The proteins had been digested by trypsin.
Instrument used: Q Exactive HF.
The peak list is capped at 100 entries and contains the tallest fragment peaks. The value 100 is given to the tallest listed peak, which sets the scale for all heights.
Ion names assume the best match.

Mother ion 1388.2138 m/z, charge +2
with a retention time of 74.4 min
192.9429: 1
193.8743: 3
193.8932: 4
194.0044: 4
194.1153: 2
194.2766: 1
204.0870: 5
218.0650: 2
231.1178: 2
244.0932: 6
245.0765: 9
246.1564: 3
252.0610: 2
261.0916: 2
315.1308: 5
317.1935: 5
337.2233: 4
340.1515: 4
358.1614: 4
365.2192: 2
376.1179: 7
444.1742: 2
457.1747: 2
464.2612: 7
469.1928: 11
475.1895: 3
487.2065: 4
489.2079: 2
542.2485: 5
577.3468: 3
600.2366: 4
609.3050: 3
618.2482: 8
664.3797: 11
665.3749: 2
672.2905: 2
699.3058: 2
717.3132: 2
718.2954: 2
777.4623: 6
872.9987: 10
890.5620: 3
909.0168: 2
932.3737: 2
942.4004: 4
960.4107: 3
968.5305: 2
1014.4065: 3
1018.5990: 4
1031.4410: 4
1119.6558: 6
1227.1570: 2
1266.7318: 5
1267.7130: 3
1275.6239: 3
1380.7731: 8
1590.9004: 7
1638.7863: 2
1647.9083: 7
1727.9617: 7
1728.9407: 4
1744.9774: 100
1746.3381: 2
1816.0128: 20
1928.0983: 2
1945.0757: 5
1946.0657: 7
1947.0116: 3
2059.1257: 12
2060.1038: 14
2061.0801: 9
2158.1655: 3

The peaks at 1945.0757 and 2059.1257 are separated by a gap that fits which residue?
Gap 114.0500: asparagine (N), residue mass 114.0429.

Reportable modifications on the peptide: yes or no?
Negative.

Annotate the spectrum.
1744.9774 = y16; 1816.0128 = y17; 2059.1257 = y19; 664.3797 = y6; 469.1928 = b4-H2O; 872.9987 = y16++; 245.0765 = internal-DE; 618.2482 = b5; 1380.7731 = y12; 1647.9083 = y15; 1946.0657 = y18 M+1; 376.1179 = internal-DEM; 1590.9004 = y14; 464.2612 = y4; 1727.9617 = y16-NH3; 244.0932 = internal-NE; 1119.6558 = y10; 777.4623 = y7; 315.1308 = internal-NEA; 1945.0757 = y18; 317.1935 = y3; 1266.7318 = y11; 600.2366 = b5-H2O; 487.2065 = b4; 942.4004 = b8-H2O; 340.1515 = b3-H2O; 1031.4410 = b9; 1018.5990 = y9; 358.1614 = b3; 577.3468 = y5; 890.5620 = y8; 475.1895 = internal-DEMV; 246.1564 = y2; 960.4107 = b8; 2158.1655 = y20; 1014.4065 = b9-NH3; 365.2192 = internal-PGPI; 231.1178 = internal-MV; 699.3058 = b6-H2O; 717.3132 = b6; 261.0916 = internal-EM

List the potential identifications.
ELDEMVNEAPGPINFTQLLSLFAAR 0.99